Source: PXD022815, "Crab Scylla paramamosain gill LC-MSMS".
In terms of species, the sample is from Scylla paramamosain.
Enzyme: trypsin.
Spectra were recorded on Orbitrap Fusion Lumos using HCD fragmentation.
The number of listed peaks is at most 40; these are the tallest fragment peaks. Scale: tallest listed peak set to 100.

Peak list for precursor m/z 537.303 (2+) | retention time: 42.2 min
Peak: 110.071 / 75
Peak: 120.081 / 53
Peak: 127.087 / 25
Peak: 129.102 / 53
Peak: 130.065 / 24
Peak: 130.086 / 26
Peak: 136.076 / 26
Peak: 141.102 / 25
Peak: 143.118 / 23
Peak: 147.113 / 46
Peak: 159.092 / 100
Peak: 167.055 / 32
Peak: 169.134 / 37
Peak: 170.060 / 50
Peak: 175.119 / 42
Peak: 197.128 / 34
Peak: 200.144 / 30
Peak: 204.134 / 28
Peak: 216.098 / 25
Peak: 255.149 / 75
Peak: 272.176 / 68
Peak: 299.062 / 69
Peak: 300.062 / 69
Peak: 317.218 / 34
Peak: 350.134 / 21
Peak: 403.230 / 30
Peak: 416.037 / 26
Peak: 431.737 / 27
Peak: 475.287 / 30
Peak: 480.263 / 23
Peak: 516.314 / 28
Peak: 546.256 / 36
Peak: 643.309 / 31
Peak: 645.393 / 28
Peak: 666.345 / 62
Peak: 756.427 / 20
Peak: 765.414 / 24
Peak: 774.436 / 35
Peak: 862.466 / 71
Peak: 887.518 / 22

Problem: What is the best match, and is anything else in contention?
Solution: WLEGLSQLK [99%]

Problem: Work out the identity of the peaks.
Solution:
147.11	y1+
475.29	y4+
645.39	y6+
774.44	y7+
887.52	y8+
129.10	y1-H2O+
130.09	y1-NH3+
756.43	y7-H2O+
272.18	a2+
159.09	W immonium

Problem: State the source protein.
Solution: 15-oxoprostaglandin 13-reductase (D2DSH0), residues 236 to 244.

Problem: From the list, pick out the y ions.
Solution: y1, y4, y6, y7 and y8.

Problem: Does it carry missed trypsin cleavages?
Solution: Count: 0.